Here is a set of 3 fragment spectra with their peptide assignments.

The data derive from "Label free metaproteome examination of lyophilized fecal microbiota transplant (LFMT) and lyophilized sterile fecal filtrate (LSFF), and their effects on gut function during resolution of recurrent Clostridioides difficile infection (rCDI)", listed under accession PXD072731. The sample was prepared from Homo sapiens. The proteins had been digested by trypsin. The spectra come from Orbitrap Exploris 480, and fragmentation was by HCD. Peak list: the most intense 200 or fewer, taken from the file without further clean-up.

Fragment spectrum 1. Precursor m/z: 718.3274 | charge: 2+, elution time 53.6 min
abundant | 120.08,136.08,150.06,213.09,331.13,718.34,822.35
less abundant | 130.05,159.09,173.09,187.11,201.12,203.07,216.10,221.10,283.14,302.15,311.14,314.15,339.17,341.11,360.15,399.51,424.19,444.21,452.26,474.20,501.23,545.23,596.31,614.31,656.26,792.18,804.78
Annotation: y1 150.06; y2 221.10; y8 822.35; b2 203.07; b3 331.13; b4 444.21; b5 501.23; b6 614.31; b6-H2O 596.31; int PD 213.09; int NAGA 314.15; int PDF 360.15; int PDFN 474.20; imm. F 120.08
Interpretation: SDQIGLPDFNAGAM
Estimated confidence: 0.99
PTMs: none
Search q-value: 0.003
Protein's organism: Homo sapiens

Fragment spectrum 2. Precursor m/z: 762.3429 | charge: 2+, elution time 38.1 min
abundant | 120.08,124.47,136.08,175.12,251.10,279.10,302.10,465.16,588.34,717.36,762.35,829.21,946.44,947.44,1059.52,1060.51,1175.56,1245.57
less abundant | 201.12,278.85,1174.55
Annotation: y1 175.12; y5 717.36; y7 946.44; y8 1059.52; y9 1174.55; y10 1245.57; b2 279.10; b4 465.16; a2 251.10; int DAD 302.10; imm. Y 136.08; y7 iso1 947.44
Interpretation: YDADLNDEWVQR
Estimated confidence: 0.99
PTMs: none
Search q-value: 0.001
Protein's organism: Homo sapiens

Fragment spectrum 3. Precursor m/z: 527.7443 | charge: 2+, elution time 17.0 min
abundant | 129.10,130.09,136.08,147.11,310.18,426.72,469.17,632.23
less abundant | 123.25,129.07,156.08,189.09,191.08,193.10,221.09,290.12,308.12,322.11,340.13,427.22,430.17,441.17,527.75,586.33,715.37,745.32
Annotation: y1 147.11; y2 310.18; y4 586.33; y5 715.37; y6 2+ 426.72; b3 340.13; b4 469.17; b5 632.23; b6 745.32; y1-H2O 129.10; y1-NH3 130.09; b3-H2O 322.11; a4 441.17; precursor 2+ 527.75; int HEY 430.17; imm. Y 136.08; y6 2+ iso1 427.22
Interpretation: SDHEYLYK
Estimated confidence: 0.99
PTMs: none
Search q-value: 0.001
Protein's organism: Homo sapiens